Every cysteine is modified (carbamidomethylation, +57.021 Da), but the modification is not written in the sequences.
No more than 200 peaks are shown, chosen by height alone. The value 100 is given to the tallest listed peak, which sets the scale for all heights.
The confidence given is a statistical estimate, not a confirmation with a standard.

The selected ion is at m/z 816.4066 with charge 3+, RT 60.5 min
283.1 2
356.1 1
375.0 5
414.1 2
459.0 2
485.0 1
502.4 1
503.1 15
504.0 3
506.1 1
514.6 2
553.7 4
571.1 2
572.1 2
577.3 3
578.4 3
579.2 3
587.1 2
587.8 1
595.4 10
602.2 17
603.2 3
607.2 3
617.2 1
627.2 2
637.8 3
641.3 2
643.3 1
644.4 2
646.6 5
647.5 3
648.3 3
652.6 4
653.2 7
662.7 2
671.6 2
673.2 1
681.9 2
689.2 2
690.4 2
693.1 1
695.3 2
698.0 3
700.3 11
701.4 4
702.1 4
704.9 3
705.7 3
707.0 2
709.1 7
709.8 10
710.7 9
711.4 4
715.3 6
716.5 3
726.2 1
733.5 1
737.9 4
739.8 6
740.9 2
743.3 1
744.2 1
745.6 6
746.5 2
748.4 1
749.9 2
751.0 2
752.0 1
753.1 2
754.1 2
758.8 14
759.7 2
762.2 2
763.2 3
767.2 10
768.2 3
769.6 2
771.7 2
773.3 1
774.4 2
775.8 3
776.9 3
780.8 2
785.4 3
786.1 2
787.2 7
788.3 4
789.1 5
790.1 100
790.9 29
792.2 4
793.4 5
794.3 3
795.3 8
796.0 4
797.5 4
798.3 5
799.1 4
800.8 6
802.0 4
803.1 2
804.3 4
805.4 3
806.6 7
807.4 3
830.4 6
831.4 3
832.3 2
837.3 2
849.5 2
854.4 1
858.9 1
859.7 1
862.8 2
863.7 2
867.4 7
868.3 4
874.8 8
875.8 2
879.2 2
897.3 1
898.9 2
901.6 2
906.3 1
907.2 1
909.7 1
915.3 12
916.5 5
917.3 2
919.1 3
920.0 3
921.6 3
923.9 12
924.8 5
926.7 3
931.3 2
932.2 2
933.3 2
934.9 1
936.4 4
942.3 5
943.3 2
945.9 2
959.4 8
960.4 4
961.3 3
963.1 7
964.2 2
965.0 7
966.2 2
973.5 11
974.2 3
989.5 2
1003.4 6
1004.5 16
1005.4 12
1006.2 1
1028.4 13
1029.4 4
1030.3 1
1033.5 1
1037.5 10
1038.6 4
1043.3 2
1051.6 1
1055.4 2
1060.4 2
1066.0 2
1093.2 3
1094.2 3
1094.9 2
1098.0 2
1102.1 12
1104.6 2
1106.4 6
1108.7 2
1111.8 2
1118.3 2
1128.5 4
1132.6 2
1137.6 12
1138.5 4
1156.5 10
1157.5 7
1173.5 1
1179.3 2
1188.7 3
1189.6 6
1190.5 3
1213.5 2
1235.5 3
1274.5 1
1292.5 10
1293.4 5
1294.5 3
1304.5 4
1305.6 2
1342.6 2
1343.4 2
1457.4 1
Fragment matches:
375.0 → y3
503.1 → y4
504.0 → y4 M+1
700.3 → b6
701.4 → b6 M+1
709.8 → y12++
915.3 → b8
973.5 → y8
1028.4 → b9
1029.4 → b9 M+1
1156.5 → b10
1157.5 → b10 M+1
1213.5 → b11
1342.6 → b12
1343.4 → b12 M+1
Proposed peptides:
  KLETDISQIQGEMEDIIQEAR picked at isotope +1 | 50%
  KLETDISQIQ[+0.9840]GEMEDIIQEAR | 15%
  KLETDISQ[+0.9840]IQGEMEDIIQEAR | 10%
Precursor neutral mass: 2446.198 Da (M+1 peak)

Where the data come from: The protease used was trypsin. Fragmented by CID. Fragments were measured at unit resolution, so match them within 0.5 m/z.